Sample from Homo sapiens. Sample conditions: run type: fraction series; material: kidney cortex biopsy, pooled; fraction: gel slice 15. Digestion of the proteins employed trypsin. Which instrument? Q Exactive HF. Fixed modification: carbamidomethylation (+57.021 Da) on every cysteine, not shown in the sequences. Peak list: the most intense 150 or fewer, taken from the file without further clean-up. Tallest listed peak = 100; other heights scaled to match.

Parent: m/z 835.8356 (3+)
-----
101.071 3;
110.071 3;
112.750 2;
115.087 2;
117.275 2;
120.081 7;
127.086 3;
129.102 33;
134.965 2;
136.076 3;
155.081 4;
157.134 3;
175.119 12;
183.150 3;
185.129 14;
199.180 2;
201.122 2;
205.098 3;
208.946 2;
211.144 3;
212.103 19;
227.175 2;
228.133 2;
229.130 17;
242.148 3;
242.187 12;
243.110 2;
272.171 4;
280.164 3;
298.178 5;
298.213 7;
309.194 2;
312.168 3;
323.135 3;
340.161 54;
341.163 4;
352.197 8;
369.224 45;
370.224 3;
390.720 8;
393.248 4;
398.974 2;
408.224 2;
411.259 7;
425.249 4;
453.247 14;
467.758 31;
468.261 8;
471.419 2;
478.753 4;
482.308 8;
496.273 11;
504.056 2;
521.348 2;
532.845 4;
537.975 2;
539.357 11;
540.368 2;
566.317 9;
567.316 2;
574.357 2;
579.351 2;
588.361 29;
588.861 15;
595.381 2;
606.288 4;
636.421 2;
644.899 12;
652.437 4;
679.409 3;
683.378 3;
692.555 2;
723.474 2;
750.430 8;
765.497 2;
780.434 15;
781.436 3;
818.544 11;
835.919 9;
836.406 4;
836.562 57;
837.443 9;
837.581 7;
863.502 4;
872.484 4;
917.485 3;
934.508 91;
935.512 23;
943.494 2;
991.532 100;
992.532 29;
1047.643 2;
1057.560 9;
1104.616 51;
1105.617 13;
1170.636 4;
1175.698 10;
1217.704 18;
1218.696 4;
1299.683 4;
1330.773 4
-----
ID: ALLKPLSIPNQLLLGPGPSNLPPR
Posterior probability: 99%
PTMs: none
Elemental formula: C116H197N31O30
Bond coverage: 15 of 23
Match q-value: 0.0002
Protein: Alanine--glyoxylate aminotransferase (AGXT, P21549)
Protein positions: 13-36
Neutral mass: 2504.485 Da
Residues whose order the peaks leave open: A1-L2, K4-S7, I8-N10, P16-G17, S19-N20
Peak assignments: 101.071 = imm Q, 127.086 = GP-28 internal, 155.081 = GP internal, 157.134 = a2, 175.119 = y1, 183.150 = PL-28 internal, 185.129 = b2, 199.180 = LL-28 internal, 201.122 = LS internal, 211.144 = PL internal, 212.103 = PN internal, 227.175 = LL internal, 228.133 = NL internal, 242.148 = QL internal, 242.187 = LK internal, 243.110 = NQ internal, 272.171 = y2, 280.164 = PLS-18 internal, 298.178 = PLS internal, 298.213 = b3, 340.161 = PNQ internal, 341.163 = PNQ internal+i, 352.197 = y3-17, 369.224 = y3, 370.224 = y3+i, 390.720 = y7(2+), 411.259 = PLSI internal, 453.247 = IPNQ internal, 467.758 = y9(2+), 468.261 = y9(2+)+i, 482.308 = y4, 496.273 = y10(2+), 579.351 = b11-18(2+), 588.361 = b11(2+), 588.861 = b11(2+)+i, 644.899 = b12(2+), 679.409 = PNQLLL internal, 683.378 = y6, 723.474 = b7, 780.434 = y7, 781.436 = y7+i, 818.544 = b8-18, 917.485 = y9-17, 934.508 = y9, 935.512 = y9+i, 991.532 = y10, 992.532 = y10+i, 1047.643 = b10, 1104.616 = y11, 1105.617 = y11+i, 1175.698 = b11, 1217.704 = y12, 1330.773 = y13